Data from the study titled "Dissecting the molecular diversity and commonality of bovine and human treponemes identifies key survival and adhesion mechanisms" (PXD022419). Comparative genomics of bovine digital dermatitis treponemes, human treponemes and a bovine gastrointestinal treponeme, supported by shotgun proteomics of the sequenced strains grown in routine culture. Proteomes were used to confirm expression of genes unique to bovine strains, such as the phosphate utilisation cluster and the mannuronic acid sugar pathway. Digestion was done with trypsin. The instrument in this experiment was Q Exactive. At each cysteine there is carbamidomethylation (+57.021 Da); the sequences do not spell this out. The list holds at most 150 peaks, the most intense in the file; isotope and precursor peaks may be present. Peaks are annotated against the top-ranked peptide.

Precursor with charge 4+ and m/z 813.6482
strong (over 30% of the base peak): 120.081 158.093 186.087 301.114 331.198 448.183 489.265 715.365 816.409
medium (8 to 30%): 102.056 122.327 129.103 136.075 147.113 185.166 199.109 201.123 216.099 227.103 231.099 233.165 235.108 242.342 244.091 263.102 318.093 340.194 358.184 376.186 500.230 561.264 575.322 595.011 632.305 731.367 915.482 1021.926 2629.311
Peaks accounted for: 102.056 is imm(E), 120.081 is imm(F), 129.103 is y1-H2O+, 147.113 is y1+, 158.093 is a2+, 186.087 is b2+, 199.109 is TP internal, 201.123 is VT internal, 216.099 is NT internal, 227.103 is PE internal, 231.099 is TE internal, 235.108 is DF-CO internal, 244.091 is NE internal, 263.102 is DF internal, 301.114 is b3+, 358.184 is y6++, 376.186 is y3+, 448.183 is b4+, 489.265 is y4+, 561.264 is b5+, 632.305 is b6+, 715.365 is y6+, 731.367 is b7+, 816.409 is y7+, 915.482 is y8+
Interpretation: NADFIAVGEDIANTAFTNELTEVTPELNDK 0.90
PTMs: none
Elemental formula: C141H219N35O53
Monoisotopic mass: 3250.5517 Da
Share of listed intensity explained: 78%
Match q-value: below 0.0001
Observed mass: 3250.564 Da
Order not shown by the fragments: N1-A2, G8-E22, P25-E26, N28-D29